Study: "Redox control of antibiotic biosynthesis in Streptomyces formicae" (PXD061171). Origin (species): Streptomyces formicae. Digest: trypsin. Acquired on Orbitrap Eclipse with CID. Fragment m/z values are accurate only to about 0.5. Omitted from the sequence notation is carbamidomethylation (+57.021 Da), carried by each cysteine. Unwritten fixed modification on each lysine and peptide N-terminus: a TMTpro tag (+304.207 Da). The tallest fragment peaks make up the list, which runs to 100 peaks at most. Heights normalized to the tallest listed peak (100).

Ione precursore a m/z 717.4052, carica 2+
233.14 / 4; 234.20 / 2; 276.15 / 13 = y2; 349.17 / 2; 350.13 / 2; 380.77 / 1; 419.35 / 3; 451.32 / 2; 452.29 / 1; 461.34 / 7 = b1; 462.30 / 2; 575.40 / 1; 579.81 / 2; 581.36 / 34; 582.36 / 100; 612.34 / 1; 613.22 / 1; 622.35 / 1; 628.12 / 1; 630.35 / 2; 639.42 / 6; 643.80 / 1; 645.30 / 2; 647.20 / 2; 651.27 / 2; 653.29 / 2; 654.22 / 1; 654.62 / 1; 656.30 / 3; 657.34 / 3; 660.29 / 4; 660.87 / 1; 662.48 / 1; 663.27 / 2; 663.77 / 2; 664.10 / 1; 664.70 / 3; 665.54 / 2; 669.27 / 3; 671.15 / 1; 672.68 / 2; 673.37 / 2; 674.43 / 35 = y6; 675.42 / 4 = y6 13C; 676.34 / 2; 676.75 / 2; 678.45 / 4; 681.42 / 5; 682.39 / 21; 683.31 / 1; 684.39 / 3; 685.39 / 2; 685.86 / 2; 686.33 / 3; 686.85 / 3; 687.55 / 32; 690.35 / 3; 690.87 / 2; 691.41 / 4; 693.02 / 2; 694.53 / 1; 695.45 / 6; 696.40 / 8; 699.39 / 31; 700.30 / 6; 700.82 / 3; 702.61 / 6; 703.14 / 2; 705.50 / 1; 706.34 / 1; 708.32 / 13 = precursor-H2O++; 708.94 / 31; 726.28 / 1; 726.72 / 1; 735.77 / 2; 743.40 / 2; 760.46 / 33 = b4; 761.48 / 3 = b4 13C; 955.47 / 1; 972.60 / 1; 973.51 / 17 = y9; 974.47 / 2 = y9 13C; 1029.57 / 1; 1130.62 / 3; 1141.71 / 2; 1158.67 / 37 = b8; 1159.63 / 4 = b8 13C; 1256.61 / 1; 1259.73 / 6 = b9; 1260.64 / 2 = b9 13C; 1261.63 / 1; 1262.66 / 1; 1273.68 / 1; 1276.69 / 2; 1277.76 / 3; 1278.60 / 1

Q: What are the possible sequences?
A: RPSDVLGETR
ID confidence: confident, 99%